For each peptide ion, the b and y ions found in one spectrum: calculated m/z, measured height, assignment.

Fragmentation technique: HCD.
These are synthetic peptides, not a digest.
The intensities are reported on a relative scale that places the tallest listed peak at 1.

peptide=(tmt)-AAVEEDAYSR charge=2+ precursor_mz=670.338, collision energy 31
[
175.119 0.20 "y1"
262.151 0.04 "y2"
301.207 0.20 "b1"
372.244 0.16 "b2"
425.214 0.04 "y3"
471.313 0.17 "b3"
496.251 1.00 "y4"
600.355 0.19 "b4"
611.278 0.14 "y5"
729.398 0.15 "b5"
740.321 0.13 "y6"
844.425 0.89 "b6"
869.364 0.10 "y7"
915.462 0.34 "b7"
968.432 0.13 "y8"
1039.469 0.22 "y9"
1078.525 0.14 "b8"
1165.557 0.11 "b9"
]

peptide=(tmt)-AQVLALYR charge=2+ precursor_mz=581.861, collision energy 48
[
175.119 0.90 "y1"
301.207 0.44 "b1"
338.182 0.15 "y2"
429.266 1.00 "b2"
451.266 0.07 "y3"
522.303 0.08 "y4"
528.334 0.90 "b3"
635.388 0.07 "y5"
641.418 0.58 "b4"
712.456 0.32 "b5"
734.456 0.04 "y6"
825.540 0.02 "b6"
862.515 0.04 "y7"
]

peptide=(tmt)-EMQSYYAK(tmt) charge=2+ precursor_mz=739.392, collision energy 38
[
359.213 1.00 "b1"
376.276 0.67 "y1"
447.313 0.58 "y2"
490.253 0.49 "b2"
610.376 0.50 "y3"
618.312 0.55 "b3"
705.344 0.47 "b4"
773.440 0.25 "y4"
860.472 0.32 "y5"
868.407 0.41 "b5"
988.530 0.15 "y6"
1031.471 0.27 "b6"
1102.508 0.14 "b7"
1119.571 0.20 "y7"
]

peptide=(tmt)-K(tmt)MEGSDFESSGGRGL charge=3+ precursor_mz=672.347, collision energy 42
[
132.102 0.09 "y1"
189.123 0.09 "y2"
294.218 0.18 "b1++"
345.224 0.03 "y3"
359.738 0.09 "b2++"
402.246 0.03 "y4"
424.259 0.24 "b3++"
452.770 0.07 "b4++"
459.267 0.10 "y5"
496.286 0.07 "b5++"
546.299 0.10 "y6"
553.799 1.00 "b6++"
587.428 0.07 "b1"
627.334 0.16 "b7++"
633.331 0.30 "y7"
649.286 0.03 "y13++"
691.855 0.17 "b8++"
718.469 0.01 "b2"
735.371 0.05 "b9++"
762.374 0.09 "y8"
807.398 0.01 "b11++"
835.908 0.02 "b12++"
847.511 0.01 "b3"
909.442 0.29 "y9"
1024.469 0.03 "y10"
1106.592 0.04 "b6"
1111.501 0.02 "y11"
1168.523 0.07 "y12"
1297.566 0.03 "y13"
1428.606 0.04 "y14"
]

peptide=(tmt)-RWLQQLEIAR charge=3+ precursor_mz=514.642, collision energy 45
[
175.119 1.00 "y1"
193.639 0.26 "b1++"
246.156 0.24 "y2"
286.679 0.09 "b2++"
343.221 0.07 "b3++"
359.240 0.36 "y3"
386.271 0.21 "b1"
407.250 0.23 "b4++"
471.280 0.59 "b5++"
488.283 0.31 "y4"
527.822 0.17 "b6++"
572.351 0.05 "b2"
592.343 0.18 "b7++"
601.367 0.27 "y5"
684.404 0.02 "b9++"
685.435 0.11 "b3"
729.425 0.17 "y6"
813.493 0.14 "b4"
857.484 0.10 "y7"
941.552 0.12 "b5"
970.568 0.08 "y8"
1183.678 0.06 "b7"
]

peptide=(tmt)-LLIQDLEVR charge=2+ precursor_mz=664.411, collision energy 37
[
175.119 0.50 "y1"
274.187 1.00 "y2"
343.254 0.50 "b1"
403.230 0.03 "y3"
456.338 0.46 "b2"
516.314 0.81 "y4"
569.422 0.32 "b3"
631.341 0.06 "y5"
697.481 0.14 "b4"
759.400 0.12 "y6"
812.508 0.76 "b5"
872.484 0.18 "y7"
925.592 0.14 "b6"
985.568 0.29 "y8"
1054.635 0.34 "b7"
1153.703 0.07 "b8"
]

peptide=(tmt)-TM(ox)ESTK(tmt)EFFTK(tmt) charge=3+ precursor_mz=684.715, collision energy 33
[
331.218 0.45 "b1"
376.276 0.72 "y1"
477.323 0.68 "y2"
576.820 0.43 "b6++"
607.296 0.26 "b3"
624.392 0.47 "y3"
629.384 0.79 "y6++"
641.342 0.79 "b7++"
679.908 0.43 "y7++"
714.876 0.34 "b8++"
723.424 1.00 "y8++"
771.460 0.79 "y4"
787.945 0.30 "y9++"
838.934 0.19 "b10++"
900.503 0.30 "y5"
]

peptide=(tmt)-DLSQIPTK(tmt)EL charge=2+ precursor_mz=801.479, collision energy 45
[
345.197 1.00 "b1"
458.281 0.30 "b2"
545.313 0.47 "b3"
618.402 0.11 "y3"
671.411 0.02 "b8++"
673.372 0.79 "b4"
719.450 0.07 "y4"
735.932 0.02 "b9++"
786.456 0.19 "b5"
816.503 0.48 "y5"
883.509 0.01 "b6"
929.587 0.05 "y6"
1144.677 0.02 "y8"
]

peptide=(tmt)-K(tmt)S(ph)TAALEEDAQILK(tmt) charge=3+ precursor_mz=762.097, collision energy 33
[
294.218 0.05 "b1++"
376.276 0.71 "y1"
377.717 0.14 "b2++"
428.241 0.07 "b3++"
463.759 0.23 "b4++"
489.360 1.00 "y2"
499.278 0.32 "b5++"
555.820 0.31 "b6++"
587.428 0.04 "b1"
602.444 0.53 "y3"
620.341 0.37 "b7++"
684.862 0.24 "b8++"
715.409 0.04 "y11++"
742.376 0.56 "b9++"
777.894 0.30 "b10++"
801.540 0.30 "y5"
841.924 0.45 "b11++"
898.466 0.16 "b12++"
916.567 0.18 "y6"
1045.609 0.09 "y7"
1174.652 0.07 "y8"
1287.736 0.05 "y9"
]

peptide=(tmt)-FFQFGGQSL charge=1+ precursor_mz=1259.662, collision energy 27
[
377.239 0.35 "b1"
461.235 0.03 "y5"
524.307 0.44 "b2"
608.304 0.09 "y6"
652.366 1.00 "b3"
736.362 0.08 "y7"
799.434 0.85 "b4"
856.456 0.42 "b5"
883.431 0.12 "y8"
913.477 0.39 "b6"
1041.536 0.86 "b7"
1128.568 0.53 "b8"
]

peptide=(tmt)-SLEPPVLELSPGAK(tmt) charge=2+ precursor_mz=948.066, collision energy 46
[
317.202 1.00 "b1"
376.276 0.25 "y1"
430.286 0.46 "b2"
447.313 0.10 "y2"
504.334 0.10 "y3"
559.329 0.54 "b3"
601.387 0.56 "y4"
656.382 0.14 "b4"
688.419 0.16 "y5"
753.434 0.01 "b5"
801.503 0.03 "y6"
852.503 0.05 "b6"
930.546 0.02 "y7"
965.587 0.01 "b7"
1043.630 0.01 "y8"
1094.630 0.01 "b8"
]

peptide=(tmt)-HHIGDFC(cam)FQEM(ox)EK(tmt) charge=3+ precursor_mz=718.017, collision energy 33
[
252.648 0.15 "b2++"
309.190 0.10 "b3++"
326.681 0.08 "y3++"
337.700 0.13 "b4++"
367.229 0.29 "b1"
376.276 0.66 "y1"
395.214 1.00 "b5++"
468.748 0.62 "b6++"
504.288 0.58 "b2"
505.318 0.70 "y2"
528.765 0.05 "y6++"
548.763 0.99 "b7++"
617.372 0.39 "b3"
622.298 0.33 "b8++"
652.354 0.47 "y3"
674.394 0.08 "b4"
686.327 0.53 "b9++"
750.848 0.28 "b10++"
781.396 0.61 "y4"
789.421 0.37 "b5"
824.366 0.03 "b11++"
824.881 0.04 "y11++"
909.455 0.25 "y5"
936.489 0.24 "b6"
1056.523 0.11 "y6"
1096.520 0.14 "b7"
1216.554 0.05 "y7"
1243.588 0.10 "b8"
]

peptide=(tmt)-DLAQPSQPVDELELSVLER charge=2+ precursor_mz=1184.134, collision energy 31
[
175.119 0.09 "y1"
345.197 0.14 "b1"
417.246 0.03 "y3"
458.281 0.12 "b2"
516.314 0.03 "y4"
529.318 0.34 "b3"
603.346 0.05 "y5"
657.377 1.00 "b4"
716.430 0.10 "y6"
754.430 0.02 "b5"
841.462 0.10 "b6"
845.473 0.02 "y7"
855.949 0.03 "y15++"
958.557 0.09 "y8"
969.520 0.29 "b7"
1087.599 0.34 "y9"
1165.641 0.07 "b9"
1202.626 0.07 "y10"
1280.668 0.16 "b10"
1301.695 0.02 "y11"
1398.747 0.53 "y12"
1409.711 0.05 "b11"
1522.795 0.02 "b12"
1526.806 0.05 "y13"
1613.838 0.05 "y14"
1651.838 0.05 "b13"
1710.891 0.78 "y15"
1764.922 0.02 "b14"
1838.949 0.03 "y16"
1909.987 0.05 "y17"
]